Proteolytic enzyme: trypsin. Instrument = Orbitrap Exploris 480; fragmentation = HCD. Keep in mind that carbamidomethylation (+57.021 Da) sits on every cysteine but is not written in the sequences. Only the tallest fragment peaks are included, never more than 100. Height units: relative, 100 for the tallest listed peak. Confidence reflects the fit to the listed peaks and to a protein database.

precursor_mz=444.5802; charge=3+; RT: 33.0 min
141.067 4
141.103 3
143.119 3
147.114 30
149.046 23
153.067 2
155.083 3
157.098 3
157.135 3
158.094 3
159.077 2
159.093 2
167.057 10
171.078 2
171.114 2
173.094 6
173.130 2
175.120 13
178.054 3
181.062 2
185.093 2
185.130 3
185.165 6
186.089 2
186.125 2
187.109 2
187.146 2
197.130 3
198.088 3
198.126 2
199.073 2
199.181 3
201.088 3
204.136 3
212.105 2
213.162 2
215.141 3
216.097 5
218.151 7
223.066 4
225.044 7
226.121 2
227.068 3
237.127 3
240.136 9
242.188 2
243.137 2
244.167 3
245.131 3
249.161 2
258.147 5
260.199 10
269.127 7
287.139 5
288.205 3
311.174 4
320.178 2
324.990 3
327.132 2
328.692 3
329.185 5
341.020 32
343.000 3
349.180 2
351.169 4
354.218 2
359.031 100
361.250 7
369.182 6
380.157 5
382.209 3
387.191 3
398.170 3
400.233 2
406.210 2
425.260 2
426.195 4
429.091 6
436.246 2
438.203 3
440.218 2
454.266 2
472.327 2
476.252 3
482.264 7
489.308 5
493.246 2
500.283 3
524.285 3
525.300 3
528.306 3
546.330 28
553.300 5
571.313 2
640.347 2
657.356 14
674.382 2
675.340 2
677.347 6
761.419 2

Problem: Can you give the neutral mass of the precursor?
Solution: M = (m/z − 1.00728) × 3 = 1330.719 Da.

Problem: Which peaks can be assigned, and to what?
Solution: 147.114: y1+; 185.093: b3-H2O++; 186.089: int GGA; 240.136: b2-H2O+; 242.188: y2-H2O+; 258.147: b2+; 260.199: y2+; 269.127: int ASQ-H2O; 287.139: int ASQ; 328.692: y7-H2O++; 329.185: y7-NH3++; 361.250: y3+; 369.182: b3-H2O+; 387.191: b3+; 482.264: b4-H2O+; 489.308: y5+; 546.330: y6+; 553.300: b5-H2O+; 571.313: b5+; 657.356: y7-NH3+; 674.382: y7+; 761.419: y8+

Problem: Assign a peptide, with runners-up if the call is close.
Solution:
* EKELASQGGATLK	99%